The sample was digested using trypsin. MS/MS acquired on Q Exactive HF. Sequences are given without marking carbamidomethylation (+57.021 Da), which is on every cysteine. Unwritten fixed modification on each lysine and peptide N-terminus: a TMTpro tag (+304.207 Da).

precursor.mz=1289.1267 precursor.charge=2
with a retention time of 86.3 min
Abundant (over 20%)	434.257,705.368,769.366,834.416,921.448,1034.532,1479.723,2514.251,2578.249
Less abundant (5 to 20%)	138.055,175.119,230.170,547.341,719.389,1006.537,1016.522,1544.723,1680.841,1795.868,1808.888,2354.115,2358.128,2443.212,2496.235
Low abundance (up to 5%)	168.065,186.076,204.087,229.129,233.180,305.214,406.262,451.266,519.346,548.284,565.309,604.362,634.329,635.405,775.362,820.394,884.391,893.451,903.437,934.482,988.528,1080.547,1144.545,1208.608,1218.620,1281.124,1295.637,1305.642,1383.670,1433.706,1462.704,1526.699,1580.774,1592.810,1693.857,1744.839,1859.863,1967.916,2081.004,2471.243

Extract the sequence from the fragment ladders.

A precursor at m/z 1289.1267 with charge 2+ means a neutral mass of 2576.239 Da.

y series, read from the C-terminus, beginning at water plus a proton (19.018):
y1 175.119: +156.101 = R
y3 451.266: +276.147 = a gap consistent with L/I + Y
y4 565.309: +114.043 = N
y6 769.366: +204.057 = a gap consistent with G + M(+15.99)
y7 884.391: +115.025 = D
y9 1144.545: +260.154 = a gap consistent with F + L/I
From the final y ion to the full peptide (MH+): 1432.70 = residues not identified by this step

b ions, from the N-terminus, starting at a proton (1.007):
b1 434.257: +433.250 = E with the terminal +304.21
b2 547.341: +113.084 = L/I
b3 604.362: +57.021 = G
b4 719.389: +115.027 = D
b5 834.416: +115.027 = D
b6 921.448: +87.032 = S
b7 1034.532: +113.084 = L/I
b9 1218.620: +184.088 = a gap consistent with P + S
b10 1305.642: +87.022 = S
b11 1433.706: +128.064 = Q
b12 1580.774: +147.068 = F
b13 1693.857: +113.083 = L/I
b14 1808.888: +115.031 = D

The steps fix ELGDDSL[gap 184.088]SQFLD[gap 204.057]N[gap 276.147]R, where a mass stands for residues that they leave open. L = Leu or Ile.

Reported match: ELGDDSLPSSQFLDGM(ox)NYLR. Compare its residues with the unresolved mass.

184.088 = PS (calculated 184.085)
204.057 = GM(ox) (calculated 204.057)
276.147 = YL (calculated 276.147)
The whole peptide comes to 2576.239 Da, against 2576.239 measured.

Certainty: firm, 99%
Fragment assignments: y1 = 175.119 | intact tag = 305.214 | a1 = 406.262 | b1 = 434.257 | y3 = 451.266 | a2 = 519.346 | b2 = 547.341 | y4-NH3 = 548.284 | y4 = 565.309 | b3 = 604.362 | y6-CH4SO = 705.368 | b4 = 719.389 | y6 = 769.366 | y14-NH3^2 = 820.394 | b5 = 834.416 | y7 = 884.391 | a6 = 893.451 | b6-H2O = 903.437 | b6 = 921.448 | a7 = 1006.537 | b7-H2O = 1016.522 | b7 = 1034.532 | y9-CH4SO = 1080.547 | y9 = 1144.545 | y10-CH4SO = 1208.608 | b9 = 1218.620 | y11-CH4SO = 1295.637 | b10 = 1305.642 | b11 = 1433.706 | y13-CH4SO = 1479.723 | y13-NH3 = 1526.699 | b12 = 1580.774 | y14-CH4SO = 1592.810 | b13 = 1693.857 | b14 = 1808.888